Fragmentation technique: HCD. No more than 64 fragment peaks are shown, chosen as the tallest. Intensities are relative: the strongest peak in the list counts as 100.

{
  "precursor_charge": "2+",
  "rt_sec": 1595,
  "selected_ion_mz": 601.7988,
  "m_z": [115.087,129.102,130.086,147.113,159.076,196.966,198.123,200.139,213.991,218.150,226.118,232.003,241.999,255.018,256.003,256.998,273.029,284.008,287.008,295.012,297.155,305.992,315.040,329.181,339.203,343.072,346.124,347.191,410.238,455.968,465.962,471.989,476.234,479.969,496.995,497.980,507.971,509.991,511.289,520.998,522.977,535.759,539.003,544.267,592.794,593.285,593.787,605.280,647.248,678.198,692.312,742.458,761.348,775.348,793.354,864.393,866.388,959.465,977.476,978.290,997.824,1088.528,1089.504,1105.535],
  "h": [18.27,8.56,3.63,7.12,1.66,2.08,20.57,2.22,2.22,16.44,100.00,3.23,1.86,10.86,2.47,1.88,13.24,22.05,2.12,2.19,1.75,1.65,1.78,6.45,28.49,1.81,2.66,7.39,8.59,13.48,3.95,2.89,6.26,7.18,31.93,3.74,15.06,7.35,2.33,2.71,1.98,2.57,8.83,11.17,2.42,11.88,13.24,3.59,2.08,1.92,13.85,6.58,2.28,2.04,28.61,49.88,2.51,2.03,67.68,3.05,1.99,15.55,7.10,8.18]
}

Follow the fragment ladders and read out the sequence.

The neutral mass of the precursor (m/z 601.7988, 2+) is 1201.583 Da.

We read the y series from the C-terminus, starting from water plus a proton (19.018):
y1 147.113: +128.095 = K
y2 218.150: +71.037 = A
y3 347.191: +129.041 = E
y4 476.234: +129.043 = E
y5 605.280: +129.046 = E
y6 692.312: +87.032 = S
y7 793.354: +101.042 = T
y8 864.393: +71.039 = A
y9 977.476: +113.083 = L/I
y10 1105.535: +128.059 = Q
Mass difference, last y ion to MH+: 97.06 = P

b series read N-terminus first; origin at a proton (1.007):
b2 226.118: +225.111 = a mass that would fit P + Q
b3 339.203: +113.085 = L/I
b4 410.238: +71.035 = A
b5 511.289: +101.051 = T

The peptide comes out as PQLATSEEEAK, calculated mass 1201.583 Da. The mass differences alone cannot distinguish L from I.

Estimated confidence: 99%
Peak annotations: 226.118 b2 | 977.476 y9 | 864.393 y8 | 793.354 y7 | 339.203 b3 | 198.123 a2 | 218.150 y2 | 692.312 y6 | 593.787 p-NH3++ isotope | 593.285 p-NH3++ | 544.267 y10-H2O++ | 410.238 b4 | 129.102 y1-H2O | 1105.535 y10 | 347.191 y3 | 147.113 y1 | 329.181 y3-H2O | 476.234 y4 | 130.086 y1-NH3 | 605.280 y5 | 346.124 int. SEE | 592.794 p-H2O++ | 511.289 b5 | 200.139 y2-H2O | 775.348 y7-H2O | 959.465 y9-H2O